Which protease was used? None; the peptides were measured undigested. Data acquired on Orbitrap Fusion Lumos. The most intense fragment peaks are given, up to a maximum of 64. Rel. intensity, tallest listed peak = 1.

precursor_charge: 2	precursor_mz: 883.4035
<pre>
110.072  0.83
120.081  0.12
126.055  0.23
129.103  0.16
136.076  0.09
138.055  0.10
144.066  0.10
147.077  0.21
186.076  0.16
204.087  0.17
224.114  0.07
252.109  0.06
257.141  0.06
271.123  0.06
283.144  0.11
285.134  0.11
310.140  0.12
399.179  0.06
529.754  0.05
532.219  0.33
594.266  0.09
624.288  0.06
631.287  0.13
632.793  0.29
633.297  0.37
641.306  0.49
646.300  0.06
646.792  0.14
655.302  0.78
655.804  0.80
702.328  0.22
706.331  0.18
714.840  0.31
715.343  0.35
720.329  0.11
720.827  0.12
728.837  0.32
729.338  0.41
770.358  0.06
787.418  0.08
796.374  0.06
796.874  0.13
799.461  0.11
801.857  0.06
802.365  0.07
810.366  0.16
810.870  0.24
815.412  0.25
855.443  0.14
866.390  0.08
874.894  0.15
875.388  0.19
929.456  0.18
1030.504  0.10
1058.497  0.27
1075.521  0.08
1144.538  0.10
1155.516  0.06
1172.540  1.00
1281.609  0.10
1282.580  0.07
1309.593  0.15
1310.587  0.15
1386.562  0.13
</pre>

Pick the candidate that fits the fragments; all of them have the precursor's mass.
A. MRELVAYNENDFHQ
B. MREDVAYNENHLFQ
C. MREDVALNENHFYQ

The answer is C, MREDVALNENHFYQ. b and y ions matched: 2 for A, 5 for B and 15 for C.

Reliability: secure
Annotated peaks: 110.072 is imm H; 120.081 is imm F; 136.076 is imm Y; 147.077 is y1; 224.114 is internal NH-CO; 252.109 is internal NH; 257.141 is internal HF-CO; 271.123 is b2-NH3; 285.134 is internal HF; 310.140 is y2; 399.179 is b3-H2O; 529.754 is b9^2; 532.219 is b4; 594.266 is y4; 631.287 is b5; 646.300 is b11-H2O^2; 646.792 is b11-NH3^2; 655.302 is b11^2; 655.804 is b11^2 isotope; 702.328 is b6; 720.329 is b12-NH3^2; 720.827 is b12-NH3^2 isotope; 728.837 is b12^2; 729.338 is b12^2 isotope; 787.418 is a7; 801.857 is b13-NH3^2; 802.365 is b13-NH3^2 isotope; 810.366 is b13^2; 810.870 is b13^2 isotope; 815.412 is b7; 874.894 is precursor-NH3^2; 875.388 is precursor-NH3^2 isotope; 929.456 is b8; 1030.504 is a9; 1058.497 is b9; 1144.538 is a10; 1155.516 is b10-NH3; 1172.540 is b10; 1281.609 is a11; 1309.593 is b11; 1310.587 is b11 isotope